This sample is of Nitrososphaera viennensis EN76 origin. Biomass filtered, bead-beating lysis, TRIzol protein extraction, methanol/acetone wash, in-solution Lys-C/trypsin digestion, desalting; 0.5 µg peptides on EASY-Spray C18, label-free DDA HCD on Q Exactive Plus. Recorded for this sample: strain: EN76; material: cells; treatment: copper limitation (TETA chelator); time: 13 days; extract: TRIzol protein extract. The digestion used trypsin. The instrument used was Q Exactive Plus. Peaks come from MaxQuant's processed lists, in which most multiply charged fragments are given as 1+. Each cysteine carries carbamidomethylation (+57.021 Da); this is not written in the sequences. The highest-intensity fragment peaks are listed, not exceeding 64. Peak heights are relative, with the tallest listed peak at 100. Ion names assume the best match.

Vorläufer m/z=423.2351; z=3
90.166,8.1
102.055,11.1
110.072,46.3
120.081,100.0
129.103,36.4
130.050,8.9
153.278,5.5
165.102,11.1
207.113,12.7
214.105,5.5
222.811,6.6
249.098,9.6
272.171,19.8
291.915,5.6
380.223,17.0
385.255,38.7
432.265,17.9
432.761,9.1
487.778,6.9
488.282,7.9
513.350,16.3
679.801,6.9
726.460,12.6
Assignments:
m/z 272.171: y2
m/z 385.255: y3
m/z 513.350: y4
m/z 726.460: y6
m/z 432.265: y7^2
m/z 380.223: y9^3
m/z 130.050: b1
m/z 487.778: y8-17^2
m/z 102.055: a1
m/z 110.072: imm(H)
m/z 120.081: imm(F)
m/z 488.282: y8-17^2 M+1
Putative peptide: [Acetyl]-SFQHNVKLPR
Confidence: almost certain
Other possibilities: n/a
Elemental formula: C57H90N18O15; Explained intensity: 72%; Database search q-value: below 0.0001